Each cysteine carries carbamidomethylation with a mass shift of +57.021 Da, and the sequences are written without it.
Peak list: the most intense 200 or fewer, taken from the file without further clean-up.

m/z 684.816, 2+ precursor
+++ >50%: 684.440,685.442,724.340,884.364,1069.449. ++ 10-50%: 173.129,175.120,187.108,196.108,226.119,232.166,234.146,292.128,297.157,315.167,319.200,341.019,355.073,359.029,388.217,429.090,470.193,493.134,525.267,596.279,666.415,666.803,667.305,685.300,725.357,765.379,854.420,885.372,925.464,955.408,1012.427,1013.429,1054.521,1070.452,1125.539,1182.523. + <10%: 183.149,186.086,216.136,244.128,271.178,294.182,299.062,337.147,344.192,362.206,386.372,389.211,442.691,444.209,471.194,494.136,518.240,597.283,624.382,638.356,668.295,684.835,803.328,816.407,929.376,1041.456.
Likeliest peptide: VSLGGACGAGGYGSR
Conf.: 90%
Not ruled out: n/a
Mods: only the fixed ones
Elemental formula: C55H89N19O20S
Calculated mass: 1367.6252 Da
Share of listed intensity explained: 36%
Protein: Keratin, type II cytoskeletal 5 (KRT5, A0A8U0NAC8)
Position in protein: 48-62
Neutral mass: 1367.617 Da
Residues the ladder does not order: V1-S2, G10-S14
Labelled peaks: y_1 (175.120), internal GGA (186.086), b_2 (187.108), internal SLGG (315.167), y_9++ (442.691), y_6 (596.279), y_6 M+1 (597.283), y_7 (667.305), y_8 (724.340), y_9 (884.364), y_9 M+1 (885.372), y_10 (955.408), y_11 (1012.427), y_11 M+1 (1013.429), y_12 (1069.449), y_12 M+1 (1070.452), y_13 (1182.523)

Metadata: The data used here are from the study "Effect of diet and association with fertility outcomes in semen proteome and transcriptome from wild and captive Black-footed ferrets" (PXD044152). Species sampled: Mustela nigripes. Conditions of this sample: material: semen (pooled by diet group); method: C18 nanoLC 60 min, Orbitrap Exploris 480, data-dependent acquisition. Digestion protease: trypsin.